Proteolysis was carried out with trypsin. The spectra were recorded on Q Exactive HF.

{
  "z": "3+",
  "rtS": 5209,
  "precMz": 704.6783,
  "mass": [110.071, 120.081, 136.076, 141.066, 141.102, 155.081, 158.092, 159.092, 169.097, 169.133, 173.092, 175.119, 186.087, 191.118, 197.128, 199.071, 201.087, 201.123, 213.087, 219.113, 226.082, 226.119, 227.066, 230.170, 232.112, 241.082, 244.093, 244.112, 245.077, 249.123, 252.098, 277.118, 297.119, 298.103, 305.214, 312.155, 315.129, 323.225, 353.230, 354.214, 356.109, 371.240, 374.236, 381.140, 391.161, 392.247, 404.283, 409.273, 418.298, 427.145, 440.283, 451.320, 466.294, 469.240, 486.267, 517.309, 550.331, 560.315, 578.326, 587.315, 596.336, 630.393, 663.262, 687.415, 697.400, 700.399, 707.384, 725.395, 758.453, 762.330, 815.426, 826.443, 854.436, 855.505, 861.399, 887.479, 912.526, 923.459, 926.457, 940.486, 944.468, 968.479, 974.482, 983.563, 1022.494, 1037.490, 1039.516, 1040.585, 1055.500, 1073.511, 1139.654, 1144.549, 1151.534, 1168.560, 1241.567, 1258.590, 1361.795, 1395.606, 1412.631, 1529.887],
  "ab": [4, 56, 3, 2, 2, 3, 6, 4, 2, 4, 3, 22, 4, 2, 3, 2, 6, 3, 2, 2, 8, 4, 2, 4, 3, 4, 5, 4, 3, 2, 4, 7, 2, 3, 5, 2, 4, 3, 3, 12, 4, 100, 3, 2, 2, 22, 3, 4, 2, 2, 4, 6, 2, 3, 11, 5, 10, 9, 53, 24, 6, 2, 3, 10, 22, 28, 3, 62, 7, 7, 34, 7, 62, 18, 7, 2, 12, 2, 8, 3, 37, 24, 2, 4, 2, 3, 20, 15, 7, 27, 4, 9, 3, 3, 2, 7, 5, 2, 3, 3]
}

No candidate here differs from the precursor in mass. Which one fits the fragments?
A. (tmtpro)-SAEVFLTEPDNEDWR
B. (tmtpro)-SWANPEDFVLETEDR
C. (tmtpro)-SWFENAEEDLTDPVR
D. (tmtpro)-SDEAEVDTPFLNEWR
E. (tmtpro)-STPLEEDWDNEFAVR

C, namely (tmtpro)-SWFENAEEDLTDPVR. Matched b and y ion counts: 2 for A, 3 for B, 18 for C, 3 for D and 3 for E.

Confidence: 99%
Interpreted peaks: {"y1 +R": 175.119, "y3 +PV": 371.240, "y4 +D": 486.267, "y5 +T": 587.315, "y6 +L": 700.399, "y7 +D": 815.426, "y8 +E": 944.468, "y9 +E": 1073.511, "y10 +A": 1144.549, "y11 +N": 1258.590, "b1 +(tmtpro)-S": 392.247, "b2 +W": 578.326, "b3 +F": 725.395, "b4 +E": 854.436, "b5 +N": 968.479, "b6 +A": 1039.516, "b7 +E": 1168.560, "b9 +ED": 1412.631, "y1-NH3": 158.092, "y3-H2O": 353.230, "y3-NH3": 354.214, "y4-NH3": 469.240, "y8-H2O": 926.457, "y9-H2O": 1055.500, "y11-NH3": 1241.567, "b2-H2O": 560.315, "b3-H2O": 707.384, "b6-NH3": 1022.494, "b7-NH3": 1151.534, "b9-NH3": 1395.606, "a2": 550.331, "a3": 697.400, "a4": 826.443, "a5": 940.486, "int(PV-CO)": 169.133, "int(AE-CO)": 173.092, "int(NA)": 186.087, "int(PV)": 197.128, "int(AE)": 201.087, "int(DP)": 213.087, "int(EN-H2O)": 226.082, "int(ED-H2O)": 227.066, "int(EN)": 244.093, "int(ED)": 245.077, "int(FE-CO)": 249.123, "int(FE)": 277.118, "int(ENA-H2O)": 297.119, "int(DPV)": 312.155, "int(ENA)": 315.129, "int(FEN)": 391.161, "immonium F": 120.081, "immonium W": 159.092, "whole tag": 305.214}